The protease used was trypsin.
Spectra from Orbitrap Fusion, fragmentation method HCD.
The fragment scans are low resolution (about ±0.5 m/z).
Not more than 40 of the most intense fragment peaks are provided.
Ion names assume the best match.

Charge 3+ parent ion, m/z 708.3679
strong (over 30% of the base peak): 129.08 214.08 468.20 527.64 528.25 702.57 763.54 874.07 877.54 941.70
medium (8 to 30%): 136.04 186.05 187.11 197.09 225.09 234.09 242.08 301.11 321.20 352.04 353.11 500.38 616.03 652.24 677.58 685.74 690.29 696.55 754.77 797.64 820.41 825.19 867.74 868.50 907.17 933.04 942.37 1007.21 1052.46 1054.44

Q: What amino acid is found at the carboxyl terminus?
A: Lysine [K].

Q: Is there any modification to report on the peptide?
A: No, nothing to report.

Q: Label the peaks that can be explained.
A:
234.09: y2 +SK
500.38: y4 +HE
1054.44: y9
527.64: y9^2
763.54: y14^2
820.41: y15^2 +I
877.54: y16^2 +D
941.70: y17^2 +Q
242.08: b2 +QL
129.08: y1-H2O
225.09: b2-NH3
353.11: b3-NH3
468.20: b4-NH3
652.24: b6-NH3
214.08: a2
677.58: y12^2 or b12^2
702.57: p-H2O^3

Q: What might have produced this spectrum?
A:
- QLQDIATLADQRQAAHESK	very high

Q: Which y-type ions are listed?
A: y2, y4, y9, y14, y15, y16 and y17.

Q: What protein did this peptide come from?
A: Importin 7 S homeolog isoform X1 (ipo7.S, A0A8J0V8W0), residues 991 to 1009.

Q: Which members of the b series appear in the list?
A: b2.